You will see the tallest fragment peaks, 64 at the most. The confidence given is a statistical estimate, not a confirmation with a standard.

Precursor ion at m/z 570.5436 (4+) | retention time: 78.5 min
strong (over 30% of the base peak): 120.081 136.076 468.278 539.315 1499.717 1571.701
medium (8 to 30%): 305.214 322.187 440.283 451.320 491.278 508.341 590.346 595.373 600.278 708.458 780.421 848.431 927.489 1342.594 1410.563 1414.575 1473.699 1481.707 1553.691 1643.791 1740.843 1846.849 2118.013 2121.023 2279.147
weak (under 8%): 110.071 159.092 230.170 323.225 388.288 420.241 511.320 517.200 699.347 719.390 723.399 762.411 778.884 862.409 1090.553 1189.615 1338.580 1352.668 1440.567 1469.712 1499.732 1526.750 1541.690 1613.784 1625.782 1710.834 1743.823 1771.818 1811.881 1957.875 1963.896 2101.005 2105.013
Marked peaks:
120.081: Imm-F
136.076: Imm-Y
305.214: whole tag
440.283: a1
451.320: y1
468.278: b1
508.341: y2
511.320: a2
539.315: b2
595.373: y3
708.458: y4
723.399: b4
762.411: b5-H2O
778.884: y12 2+
780.421: b5
862.409: y14-NH3 2+
927.489: b6
1090.553: b7
1189.615: y9
1352.668: y10
1499.732: y11
1553.691: b12-H2O
1571.701: b12
1625.782: y13-H2O
1643.791: y13
1740.843: y14
1743.823: a14
1771.818: b14
1811.881: y15
2279.147: p
Call: (+304.21)-YAPSGFYIASGDISGK(+304.21), carrying a calcium ion in place of two protons (+37.947 Da) at an undetermined site (very likely)
Protein match: WD repeat-containing protein 1 (Wdr1, Q5RKI0)
Position in protein: 66-81

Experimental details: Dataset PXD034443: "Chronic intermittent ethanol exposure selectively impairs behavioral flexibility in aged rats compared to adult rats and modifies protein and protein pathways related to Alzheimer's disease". Origin (species): Rattus norvegicus. Conditions of this sample: material: hippocampus; time: aged (70 weeks old at start); tmt mix: ethanol gavage and water gavage rats; fraction: 10. The digesting enzyme was trypsin. Instrument for these spectra: Q Exactive HF.